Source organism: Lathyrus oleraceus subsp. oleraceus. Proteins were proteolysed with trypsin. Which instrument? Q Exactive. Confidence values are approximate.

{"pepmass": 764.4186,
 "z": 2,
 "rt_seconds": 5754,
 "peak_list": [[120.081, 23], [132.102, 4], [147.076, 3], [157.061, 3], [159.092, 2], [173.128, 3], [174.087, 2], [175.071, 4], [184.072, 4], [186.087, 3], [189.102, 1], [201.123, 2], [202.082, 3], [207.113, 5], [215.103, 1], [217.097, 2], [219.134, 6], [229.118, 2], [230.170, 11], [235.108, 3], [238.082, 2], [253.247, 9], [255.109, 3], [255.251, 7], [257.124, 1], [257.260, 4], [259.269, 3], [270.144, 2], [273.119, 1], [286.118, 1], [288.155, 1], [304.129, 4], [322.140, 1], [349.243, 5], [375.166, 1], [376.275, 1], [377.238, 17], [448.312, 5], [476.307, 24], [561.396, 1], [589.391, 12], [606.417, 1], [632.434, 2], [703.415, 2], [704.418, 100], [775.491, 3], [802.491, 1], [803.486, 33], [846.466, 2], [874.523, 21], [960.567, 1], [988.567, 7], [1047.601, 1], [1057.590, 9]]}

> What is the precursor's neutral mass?
In daltons, 1526.823, from (m/z − 1.00728) × 2.

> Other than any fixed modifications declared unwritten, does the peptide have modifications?
Yes, it has a TMT 6/10/11-plex tag on the N-terminus.

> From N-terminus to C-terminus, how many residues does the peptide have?
12 residues in total.

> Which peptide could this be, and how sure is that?
[TMT6plex]-FVIDVANSFSSL
Probability correct: 0.99

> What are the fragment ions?
b4 704.418, b5 803.486, b2 476.307, imm F 120.081, b6 874.523, b1 377.238, b3 589.391, cleaved tag 230.170, b8-H2O 1057.590, b7 988.567, y2 219.134, internal SF-CO 207.113, a1 349.243, a2 448.312, internal SS 175.071, internal SFS-H2O 304.129, y1 132.102, internal NS-H2O 184.072, a5 775.491, internal SS-CO 147.076, internal NS 202.082, internal AN 186.087, internal SF 235.108, internal ANS-H2O 255.109, internal SS-H2O 157.061, y2-H2O 201.123, internal SF-H2O 217.097, internal ID 229.118, internal NS-CO 174.087, internal ANS 273.119, y3-H2O 288.155, a3 561.396, a7 960.567, internal DV 215.103, internal SFS 322.140